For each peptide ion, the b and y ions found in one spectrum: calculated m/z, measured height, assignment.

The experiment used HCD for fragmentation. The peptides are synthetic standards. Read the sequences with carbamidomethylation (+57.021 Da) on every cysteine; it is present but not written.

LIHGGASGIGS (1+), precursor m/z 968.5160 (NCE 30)
742.348 100 [y(9)+]
364.234 75 [b(3)+]
806.452 62 [b(9)+]
693.368 48 [b(8)+]
549.314 46 [b(6)+]
421.256 24 [b(4)+]
636.346 23 [b(7)+]
478.277 21 [b(5)+]
863.473 19 [b(10)+]
605.289 12 [y(8)+]
855.432 6 [y(10)+]
548.267 4 [y(7)+]
333.177 3 [y(4)+]
420.209 3 [y(5)+]

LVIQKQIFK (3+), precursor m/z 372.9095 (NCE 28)
147.113 100 [y(1)+]
663.419 70 [y(5)+]
452.784 59 [y(7)++]
791.477 45 [y(6)+]
502.319 38 [y(8)++]
213.160 35 [b(2)+]
294.181 34 [y(2)+]
535.324 21 [y(4)+]
407.265 18 [y(3)+]
396.242 13 [y(6)++]
204.136 6 [y(3)++]
904.561 6 [y(7)+]

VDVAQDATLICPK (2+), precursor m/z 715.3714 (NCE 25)
917.476 100 [y(8)+]
1045.535 89 [y(9)+]
1116.572 88 [y(10)+]
404.196 82 [y(3)+]
314.171 67 [b(3)+]
802.449 45 [y(7)+]
731.412 42 [y(6)+]
215.103 33 [b(2)+]
244.166 32 [y(2)+]
385.208 30 [b(4)+]
517.280 28 [y(4)+]
630.364 23 [y(5)+]
513.267 17 [b(5)+]
608.324 15 [y(11)++]
523.271 13 [y(9)++]
1215.640 12 [y(11)+]
628.294 11 [b(6)+]
558.790 10 [y(10)++]
1026.547 10 [b(10)+]
913.463 9 [b(9)+]
699.331 8 [b(7)+]
1186.577 6 [b(11)+]
800.378 5 [b(8)+]
1330.667 5 [y(12)+]
147.113 3 [y(1)+]
665.837 2 [y(12)++]

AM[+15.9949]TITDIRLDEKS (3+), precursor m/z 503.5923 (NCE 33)
430.745 100 [y(7)++]
219.080 62 [b(2)+]
538.783 36 [y(9)++]
1076.558 36 [y(9)+]
645.849 32 [y(11)++]
363.187 26 [y(3)+]
320.127 21 [b(3)+]
595.325 21 [y(10)++]
234.145 20 [y(2)+]
860.484 16 [y(7)+]
106.050 14 [y(1)+]
975.511 8 [y(8)+]
488.259 7 [y(8)++]
747.400 4 [y(6)+]
433.212 2 [b(4)+]
478.214 2 [y(4)+]
591.298 2 [y(5)+]
719.366 2 [y(12)++]
1189.642 2 [y(10)+]
374.203 1 [y(6)++]

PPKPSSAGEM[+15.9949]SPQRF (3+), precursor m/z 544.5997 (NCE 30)
547.299 100 [y(4)+]
166.086 77 [y(1)+]
634.331 72 [y(5)+]
426.217 32 [b(9)++]
274.153 28 [y(4)++]
851.426 25 [b(9)+]
499.734 23 [b(10)++]
781.366 22 [y(6)+]
323.208 15 [b(3)+]
665.362 13 [b(7)+]
322.187 10 [y(2)+]
391.187 10 [y(6)++]
450.246 10 [y(3)+]
722.383 10 [b(8)+]
767.870 10 [y(14)++]
317.669 8 [y(5)++]
543.250 7 [b(11)++]
655.806 7 [b(13)++]
333.184 3 [b(7)++]
655.296 3 [y(12)++]
719.343 3 [y(13)++]
733.856 3 [b(14)++]
967.430 3 [y(8)+]
1085.493 3 [b(11)+]
455.708 2 [y(7)++]

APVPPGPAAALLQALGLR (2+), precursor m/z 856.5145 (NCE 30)
722.935 100 [y(15)++]
1347.811 8 [y(14)+]
674.409 6 [y(14)++]
169.097 5 [b(2)+]
1444.863 5 [y(15)+]
1193.736 3 [y(12)+]
268.166 2 [b(3)+]
365.218 2 [b(4)+]
770.488 2 [y(7)+]
883.572 2 [y(8)+]
954.609 2 [y(9)+]
1025.647 2 [y(10)+]
1250.758 2 [y(13)+]
175.119 1 [y(1)+]

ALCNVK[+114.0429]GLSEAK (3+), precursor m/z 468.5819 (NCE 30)
604.330 100 [y(6)+]
434.225 33 [y(4)+]
610.309 32 [y(10)++]
218.150 31 [y(2)+]
846.468 21 [y(7)+]
423.738 20 [y(7)++]
185.128 19 [b(2)+]
558.270 17 [b(5)+]
147.113 15 [y(1)+]
547.309 11 [y(5)+]
345.159 8 [b(3)+]
473.272 8 [y(8)++]
945.536 8 [y(8)+]
459.202 6 [b(4)+]
347.193 5 [y(3)+]
666.851 5 [y(11)++]
629.316 4 [b(11)++]
1059.579 4 [y(9)+]
593.798 1 [b(10)++]
857.430 1 [b(7)+]

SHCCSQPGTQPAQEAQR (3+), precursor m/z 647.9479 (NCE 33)
799.406 100 [y(7)+]
760.250 37 [b(6)+]
400.206 18 [y(7)++]
631.316 12 [y(5)+]
702.353 12 [y(6)+]
225.098 11 [b(2)+]
591.797 9 [y(11)++]
927.464 8 [y(8)+]
385.129 7 [b(3)+]
503.257 7 [y(4)+]
374.215 6 [y(3)+]
545.159 6 [b(4)+]
508.190 5 [b(9)++]
175.119 4 [y(1)+]
632.192 4 [b(5)+]
914.324 4 [b(8)+]
1143.431 4 [b(10)+]
1015.372 3 [b(9)+]
1028.512 3 [y(9)+]
1182.586 3 [y(11)+]
303.178 2 [y(2)+]
380.629 2 [b(6)++]
457.666 2 [b(8)++]
572.219 2 [b(10)++]
1085.533 2 [y(10)+]

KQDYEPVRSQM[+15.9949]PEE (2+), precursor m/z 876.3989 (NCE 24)
374.156 100 [y(3)+]
802.872 80 [b(13)++]
1088.504 75 [y(9)+]
664.294 67 [b(5)+]
689.825 60 [b(11)++]
372.188 48 [b(3)+]
812.351 30 [y(13)++]
1378.642 26 [b(11)+]
1380.610 20 [y(11)+]
1217.547 17 [y(10)+]
535.251 16 [b(4)+]
892.383 16 [y(7)+]
257.161 14 [b(2)+]
521.191 13 [y(4)+]
738.351 13 [b(12)++]
860.415 13 [b(7)+]
1495.637 9 [y(12)+]
1016.516 8 [b(8)+]
1231.607 8 [b(10)+]
616.307 4 [b(10)++]
736.282 4 [y(6)+]
1103.548 4 [b(9)+]